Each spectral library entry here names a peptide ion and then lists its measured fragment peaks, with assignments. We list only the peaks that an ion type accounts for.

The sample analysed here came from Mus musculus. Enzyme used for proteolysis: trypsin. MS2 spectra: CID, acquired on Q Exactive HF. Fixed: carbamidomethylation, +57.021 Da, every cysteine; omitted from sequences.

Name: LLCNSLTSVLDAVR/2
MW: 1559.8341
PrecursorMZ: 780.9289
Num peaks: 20
345.221 8 y3
387.211 31 b3
460.255 8 y4
475.197 13 LCNS internal
571.266 29 b5-NH3
573.337 38 y5
588.278 11 b5
659.323 13 y12-NH3++
667.846 25 y12++
672.408 10 y6
683.349 8 b6-H2O
759.435 44 y7
771.910 38 prec-H2O++
802.403 12 b7
860.482 100 y8
973.573 42 y9
1060.595 14 y10
1174.650 42 y11
1316.670 27 y12-H2O
1334.680 47 y12
Estimated confidence: very high, 99%

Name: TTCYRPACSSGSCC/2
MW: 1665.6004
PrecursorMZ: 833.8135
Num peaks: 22
339.079 9 y2
363.131 4 b3
426.117 6 y3
483.132 7 y4
621.256 6 b11++
643.747 3 y11-H2O++
652.754 3 y11++
655.773 4 b12-H2O++
657.195 4 y6
682.300 29 b5
735.783 4 b13-H2O++
744.787 5 b13++
825.309 22 prec-NH3++
850.392 10 b7
985.322 6 y9
1010.421 13 b8
1184.492 4 b10
1241.502 8 b11
1328.546 10 b12
1464.528 18 y12
1488.560 7 b13
1666.610 100 prec
Estimated confidence: very high, 99%